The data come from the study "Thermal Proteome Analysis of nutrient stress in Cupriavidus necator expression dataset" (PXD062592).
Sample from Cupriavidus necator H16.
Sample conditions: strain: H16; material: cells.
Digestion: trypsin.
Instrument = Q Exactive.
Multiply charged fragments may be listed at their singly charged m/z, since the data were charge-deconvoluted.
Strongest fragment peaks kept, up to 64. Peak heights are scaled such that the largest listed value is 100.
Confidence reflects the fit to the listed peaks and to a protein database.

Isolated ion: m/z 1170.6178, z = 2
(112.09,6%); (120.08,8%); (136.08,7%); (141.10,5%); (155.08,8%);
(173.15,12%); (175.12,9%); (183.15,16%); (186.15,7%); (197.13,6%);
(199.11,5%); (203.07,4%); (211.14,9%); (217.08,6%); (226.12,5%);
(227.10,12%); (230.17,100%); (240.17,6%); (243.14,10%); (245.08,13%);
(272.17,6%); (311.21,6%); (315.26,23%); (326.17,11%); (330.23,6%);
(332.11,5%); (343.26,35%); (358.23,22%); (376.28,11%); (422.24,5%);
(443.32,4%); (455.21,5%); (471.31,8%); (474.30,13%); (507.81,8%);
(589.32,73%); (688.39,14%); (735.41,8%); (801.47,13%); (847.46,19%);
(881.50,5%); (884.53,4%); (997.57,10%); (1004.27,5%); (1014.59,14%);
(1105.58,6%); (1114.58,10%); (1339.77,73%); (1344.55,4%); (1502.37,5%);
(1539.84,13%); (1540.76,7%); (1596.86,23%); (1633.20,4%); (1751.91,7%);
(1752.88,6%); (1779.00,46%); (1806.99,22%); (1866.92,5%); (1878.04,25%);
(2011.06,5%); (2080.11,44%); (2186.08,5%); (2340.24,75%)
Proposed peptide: (tmt)-IMDVLGRPIDEAGPIASDEL
Confidence: 99%
Also possible: nothing close
PTMs: a TMT 6/10/11-plex tag on the N-terminus
Chemical formula: C99[13C]4H171N24[15N]O34S
Theoretical neutral mass: 2339.2246 Da
Precursor error: -1.5 ppm
Explained intensity: 76%
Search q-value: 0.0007
Protein's organism: Cupriavidus necator
Measured neutral mass: 2339.221 Da
Stretches of unproven order: G6-R7, P8-D10, E11-A12, S17-D18, E19-L20
Assignments:
230.17,whole tag
2340.24,parent
589.32,b3
1339.77,b10
1779.00,a15
2080.11,b18
343.26,b1
1878.04,b16
1596.86,b13
315.26,a1
1806.99,b15
847.46,b14^2
183.15,int PI-CO
688.39,b4
1014.59,b7
1539.84,b12
474.30,b2
801.47,b5
245.08,int DE
326.17,int PID
997.57,b7-NH3
243.14,y2-H2O
211.14,int PI
155.08,int GP
1751.91,y17
112.09,immonium R-NH3
217.08,int DE-CO
332.11,int SDE
455.21,int PIDE
1866.92,y18
226.12,int AGP
203.07,int SD